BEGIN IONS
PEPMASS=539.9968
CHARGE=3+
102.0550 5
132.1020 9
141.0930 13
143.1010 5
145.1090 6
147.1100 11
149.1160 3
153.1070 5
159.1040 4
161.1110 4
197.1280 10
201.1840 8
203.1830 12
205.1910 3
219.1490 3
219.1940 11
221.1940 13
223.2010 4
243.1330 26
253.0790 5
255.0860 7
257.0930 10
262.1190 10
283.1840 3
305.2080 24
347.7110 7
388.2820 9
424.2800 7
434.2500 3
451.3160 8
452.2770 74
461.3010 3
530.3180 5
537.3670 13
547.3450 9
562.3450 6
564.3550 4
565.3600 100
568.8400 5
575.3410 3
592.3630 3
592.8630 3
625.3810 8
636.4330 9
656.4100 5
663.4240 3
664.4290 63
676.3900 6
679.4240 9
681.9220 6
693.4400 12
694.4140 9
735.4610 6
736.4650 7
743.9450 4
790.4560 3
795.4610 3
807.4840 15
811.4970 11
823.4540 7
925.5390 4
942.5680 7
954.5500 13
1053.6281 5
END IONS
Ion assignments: y1 +L (132.10) | y3 +K(+304.21)Q(+0.98) (693.44) | y4 +N (807.48) | y5 +F (954.55) | y6 +V (1053.63) | b1 +(+304.21)-F (452.28) | b2 +L (565.36) | b3 +V (664.43) | b4 +F (811.50) | b5 +N (925.54) | b6^2+ +K(+304.21) (679.42) | b7^2+ +Q(+0.98) (743.95) | y2-H2O (243.13) | y4-NH3 (790.46) | y7-NH3^2+ (575.34) | b2-H2O (547.35) | a1 (424.28) | a2 (537.37) | a3 (636.43) | internal FN (262.12) | internal K(+304.21)Q(+0.98) (562.35) | internal NK(+304.21)Q(+0.98) (676.39) | internal FNK(+304.21) (694.41) | internal FNK(+304.21)Q(+0.98) (823.45) | whole tag (305.21)
Possible identities:
1) (+304.21)-FLVFNK(+304.21)Q(+0.98)L (near certain)
PTMs: an iTRAQ 8-plex tag on the N-terminus, an iTRAQ 8-plex tag on K6 and deamidation on Q7; Precursor error: -4.1 ppm; Intensity explained: 65%; Bonds covered: 7 of 7; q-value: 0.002; Protein: Small ribosomal subunit protein bS6c (rps6, A0T0L0); Protein positions: 91-98; Precursor neutral mass: 1616.969 Da

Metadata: Sample from Phaeodactylum tricornutum. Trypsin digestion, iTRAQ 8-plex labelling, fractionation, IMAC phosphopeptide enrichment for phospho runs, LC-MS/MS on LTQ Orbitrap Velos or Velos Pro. Sample conditions: material: cells. Proteolytic enzyme: trypsin. Data were collected on LTQ Orbitrap Velos.